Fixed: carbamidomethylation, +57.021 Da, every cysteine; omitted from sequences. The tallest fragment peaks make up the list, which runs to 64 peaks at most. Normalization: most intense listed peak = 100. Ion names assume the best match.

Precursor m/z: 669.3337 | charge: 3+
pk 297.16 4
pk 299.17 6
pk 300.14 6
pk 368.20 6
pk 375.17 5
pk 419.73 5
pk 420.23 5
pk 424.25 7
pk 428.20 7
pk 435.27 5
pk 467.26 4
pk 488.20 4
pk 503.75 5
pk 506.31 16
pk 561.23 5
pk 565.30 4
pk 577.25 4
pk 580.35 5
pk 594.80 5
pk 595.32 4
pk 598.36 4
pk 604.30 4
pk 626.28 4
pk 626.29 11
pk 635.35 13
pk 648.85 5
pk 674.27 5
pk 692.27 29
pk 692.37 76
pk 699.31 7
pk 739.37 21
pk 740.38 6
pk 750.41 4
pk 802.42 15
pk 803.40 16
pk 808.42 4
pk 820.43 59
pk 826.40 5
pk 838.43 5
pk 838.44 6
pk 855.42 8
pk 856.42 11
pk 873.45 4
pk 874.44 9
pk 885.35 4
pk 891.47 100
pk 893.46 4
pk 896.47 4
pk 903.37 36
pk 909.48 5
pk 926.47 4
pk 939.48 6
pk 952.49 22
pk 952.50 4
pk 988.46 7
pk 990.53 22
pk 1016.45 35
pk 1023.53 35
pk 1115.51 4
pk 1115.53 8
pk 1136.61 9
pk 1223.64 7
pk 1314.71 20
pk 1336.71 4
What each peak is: y3 +LFR at 435.27, y4 +A at 506.31, y5 +E at 635.35, y6 +G at 692.37, y7 +Q at 820.43, y8 +A at 891.47, y9 +V at 990.53, y12 +PNL at 1314.71, b4 at 375.17, b6 +MA at 577.25, b7 +D at 692.27, b9 +PN at 903.37, b10 +L at 1016.45, b11 +V at 1115.53, y7-18 at 802.42, y7-17 at 803.40, y8-18 at 873.45, y8-17 at 874.44, y12-18(2+) at 648.85, b3-18 at 300.14, b5-18 at 488.20, b7-18 at 674.27, b9-18 at 885.35, a10 at 988.46, int VAQ at 299.17, int PNLV at 424.25
Best hit: MSVGMADPNLVAQGEALFR (prob. 99%)
Modifications: none
Theoretical neutral mass: 2004.9761 Da
Mass error: +1.6 ppm
Neutral mass: 2004.979 Da
Order not shown by the fragments: M1-G4, M5-A6, P8-N9, L17-R19

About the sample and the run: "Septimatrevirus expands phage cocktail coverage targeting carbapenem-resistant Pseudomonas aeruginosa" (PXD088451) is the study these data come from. The protease used was trypsin. Data were collected on timsTOF HT.